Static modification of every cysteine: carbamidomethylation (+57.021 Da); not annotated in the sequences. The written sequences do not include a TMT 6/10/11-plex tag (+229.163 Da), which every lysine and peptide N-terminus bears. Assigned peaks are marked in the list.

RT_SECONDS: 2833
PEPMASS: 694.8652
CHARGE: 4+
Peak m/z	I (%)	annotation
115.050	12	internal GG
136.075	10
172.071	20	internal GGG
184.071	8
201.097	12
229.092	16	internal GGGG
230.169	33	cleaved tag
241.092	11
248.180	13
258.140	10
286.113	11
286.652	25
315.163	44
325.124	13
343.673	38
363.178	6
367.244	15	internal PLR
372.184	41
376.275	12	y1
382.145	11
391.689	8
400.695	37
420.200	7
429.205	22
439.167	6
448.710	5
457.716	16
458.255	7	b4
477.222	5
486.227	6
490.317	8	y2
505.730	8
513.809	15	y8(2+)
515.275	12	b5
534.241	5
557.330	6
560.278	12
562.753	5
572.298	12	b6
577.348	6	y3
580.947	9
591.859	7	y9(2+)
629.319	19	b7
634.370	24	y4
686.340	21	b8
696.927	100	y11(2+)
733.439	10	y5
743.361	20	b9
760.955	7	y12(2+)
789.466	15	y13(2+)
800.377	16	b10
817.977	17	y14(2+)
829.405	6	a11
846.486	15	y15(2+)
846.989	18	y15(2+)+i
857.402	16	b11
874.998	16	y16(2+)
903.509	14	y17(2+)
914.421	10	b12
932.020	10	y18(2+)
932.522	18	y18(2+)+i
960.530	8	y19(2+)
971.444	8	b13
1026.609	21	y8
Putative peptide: GGGGGGGGGGGGGGGGGGQPLRPPVVGSNK (0.99)
PTMs: only the fixed ones | Elemental formula: C109[13C]8H192N38[15N]2O38 | Error: -7.7 ppm | Bond coverage: 23 of 29 | Taxon: Mus musculus | Neutral mass: 2775.432 Da

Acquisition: The material is from Mus musculus. Peptides were generated by digestion with trypsin. Spectra were recorded on Q Exactive Plus using HCD fragmentation.